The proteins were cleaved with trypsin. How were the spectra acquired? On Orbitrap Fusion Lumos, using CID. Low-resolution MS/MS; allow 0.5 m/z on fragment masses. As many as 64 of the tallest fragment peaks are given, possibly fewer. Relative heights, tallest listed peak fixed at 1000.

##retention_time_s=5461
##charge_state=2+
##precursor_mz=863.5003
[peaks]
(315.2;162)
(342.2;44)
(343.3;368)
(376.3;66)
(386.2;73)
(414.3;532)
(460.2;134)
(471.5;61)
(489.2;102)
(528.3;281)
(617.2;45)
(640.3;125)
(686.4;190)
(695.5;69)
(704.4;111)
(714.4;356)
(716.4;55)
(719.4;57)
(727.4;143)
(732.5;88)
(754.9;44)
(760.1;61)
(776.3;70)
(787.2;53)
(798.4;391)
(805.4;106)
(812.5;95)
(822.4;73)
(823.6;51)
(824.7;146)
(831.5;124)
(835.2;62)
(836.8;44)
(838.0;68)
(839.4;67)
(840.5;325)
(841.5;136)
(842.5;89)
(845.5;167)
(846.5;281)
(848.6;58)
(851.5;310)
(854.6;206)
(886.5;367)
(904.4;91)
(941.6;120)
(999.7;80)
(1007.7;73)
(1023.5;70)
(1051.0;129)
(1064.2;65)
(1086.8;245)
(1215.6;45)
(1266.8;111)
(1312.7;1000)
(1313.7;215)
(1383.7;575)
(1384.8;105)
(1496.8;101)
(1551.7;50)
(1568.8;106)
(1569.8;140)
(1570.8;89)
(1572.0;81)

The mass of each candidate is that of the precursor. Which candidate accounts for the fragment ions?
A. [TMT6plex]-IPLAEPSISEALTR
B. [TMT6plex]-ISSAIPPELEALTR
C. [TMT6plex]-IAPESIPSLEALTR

[TMT6plex]-IAPESIPSLEALTR, choice C. Ion types: b and y; matched: 6 for A, 7 for B and 14 for C.

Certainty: confident, 99%
Fragment matches:
y4	460.2
y8	886.5
y9	999.7
y11	1215.6
y12	1312.7
y13	1383.7
b1	343.3
b2	414.3
b4	640.3
b5	727.4
b6	840.5
b10	1266.8
b6-H2O	822.4
a1	315.2
a6	812.5
prec-H2O^2	854.6
b6+i	841.5
y12+i	1313.7
y13+i	1384.8